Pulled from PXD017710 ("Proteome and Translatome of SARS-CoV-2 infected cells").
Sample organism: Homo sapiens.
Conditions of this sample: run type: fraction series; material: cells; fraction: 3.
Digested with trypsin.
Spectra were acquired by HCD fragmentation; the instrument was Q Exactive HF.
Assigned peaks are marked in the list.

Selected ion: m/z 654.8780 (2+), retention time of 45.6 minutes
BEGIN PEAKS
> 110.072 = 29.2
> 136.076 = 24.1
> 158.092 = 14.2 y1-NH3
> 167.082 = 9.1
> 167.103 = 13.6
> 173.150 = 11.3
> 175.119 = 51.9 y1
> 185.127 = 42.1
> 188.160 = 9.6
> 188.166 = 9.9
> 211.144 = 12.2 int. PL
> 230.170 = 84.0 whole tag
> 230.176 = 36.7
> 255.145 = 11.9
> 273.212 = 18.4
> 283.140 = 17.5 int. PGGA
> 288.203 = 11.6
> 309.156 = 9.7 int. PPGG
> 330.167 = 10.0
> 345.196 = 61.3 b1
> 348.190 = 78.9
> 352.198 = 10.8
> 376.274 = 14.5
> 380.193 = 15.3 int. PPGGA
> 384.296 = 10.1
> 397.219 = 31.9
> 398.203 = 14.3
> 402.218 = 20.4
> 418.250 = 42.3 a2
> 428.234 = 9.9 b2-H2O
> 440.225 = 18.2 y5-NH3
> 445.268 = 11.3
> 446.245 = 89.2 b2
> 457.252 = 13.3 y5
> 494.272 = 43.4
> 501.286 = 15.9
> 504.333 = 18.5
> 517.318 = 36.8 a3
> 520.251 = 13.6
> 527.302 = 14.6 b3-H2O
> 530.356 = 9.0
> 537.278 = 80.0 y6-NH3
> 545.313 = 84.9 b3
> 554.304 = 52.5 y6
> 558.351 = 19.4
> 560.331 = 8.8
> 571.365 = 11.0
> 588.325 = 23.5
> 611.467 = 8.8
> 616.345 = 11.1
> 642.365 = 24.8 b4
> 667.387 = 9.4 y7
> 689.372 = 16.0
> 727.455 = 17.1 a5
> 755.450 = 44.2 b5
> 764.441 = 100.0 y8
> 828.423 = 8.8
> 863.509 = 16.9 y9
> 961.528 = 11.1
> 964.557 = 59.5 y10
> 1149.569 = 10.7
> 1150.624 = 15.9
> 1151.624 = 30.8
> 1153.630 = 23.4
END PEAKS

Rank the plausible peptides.
[+229.1629]-DTVPLPPGGAR
Probability: 99%

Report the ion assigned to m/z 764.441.
What appears at m/z 764.441 is y8, namely the last 8 residues (PLPPGGAR), charge 1+.

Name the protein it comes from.
Phosphoenolpyruvate carboxykinase [GTP], mitochondrial (PCK2, Q16822), residues 118 to 128.

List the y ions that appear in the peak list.
y1, y5, y6, y7, y8, y9 and y10.